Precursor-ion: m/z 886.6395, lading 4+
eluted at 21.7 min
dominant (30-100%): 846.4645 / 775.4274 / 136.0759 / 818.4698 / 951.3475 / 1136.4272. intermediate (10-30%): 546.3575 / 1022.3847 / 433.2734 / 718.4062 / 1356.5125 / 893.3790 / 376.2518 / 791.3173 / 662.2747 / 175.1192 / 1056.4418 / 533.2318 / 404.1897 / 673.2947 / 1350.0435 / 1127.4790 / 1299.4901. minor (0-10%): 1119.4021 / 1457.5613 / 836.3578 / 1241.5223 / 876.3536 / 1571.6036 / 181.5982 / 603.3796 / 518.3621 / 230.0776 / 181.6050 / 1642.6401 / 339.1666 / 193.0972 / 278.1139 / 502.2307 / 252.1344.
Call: [+304.2071]-AGLGDGAPPGSYGNYGYANTGYNAC[+57.0215]EEENDR (firm, 99%)
Error: +1.3 ppm; Cleavages seen: 20 of 30; Protein: BET1 homolog (Bet1, O35623); Protein's organism: Mus musculus; Precursor neutral mass: 3542.529 Da; Stretches of unproven order: P8-Y17, N29-D30
Annotated peaks: [(136.0759, "imm. Y"), (175.1192, "y1"), (230.0776, "int ND"), (252.1344, "int PPG"), (278.1139, "int NY"), (339.1666, "int PPGS"), (376.2518, "b1"), (404.1897, "y3"), (433.2734, "b2"), (502.2307, "int PPGSY"), (518.3621, "a3"), (533.2318, "y4"), (546.3575, "b3"), (603.3796, "b4"), (662.2747, "y5"), (718.4062, "b5"), (775.4274, "b6"), (791.3173, "y6"), (818.4698, "a7"), (846.4645, "b7"), (951.3475, "y7"), (1022.3847, "y8"), (1119.4021, "y9-NH3"), (1136.4272, "y9"), (1299.4901, "y10"), (1356.5125, "y11"), (1457.5613, "y12"), (1571.6036, "y13"), (1642.6401, "y14")]

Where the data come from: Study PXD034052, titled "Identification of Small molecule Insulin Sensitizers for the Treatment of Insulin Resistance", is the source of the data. Sampled organism(s): Mus musculus. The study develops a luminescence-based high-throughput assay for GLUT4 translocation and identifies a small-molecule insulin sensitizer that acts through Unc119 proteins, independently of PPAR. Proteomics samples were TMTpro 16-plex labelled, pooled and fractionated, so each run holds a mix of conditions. Recorded for this sample: multiplex: pooled TMTpro-16plex channels of mixed experimental conditions. For digestion, trypsin was used. Instrument: Orbitrap Eclipse, HCD.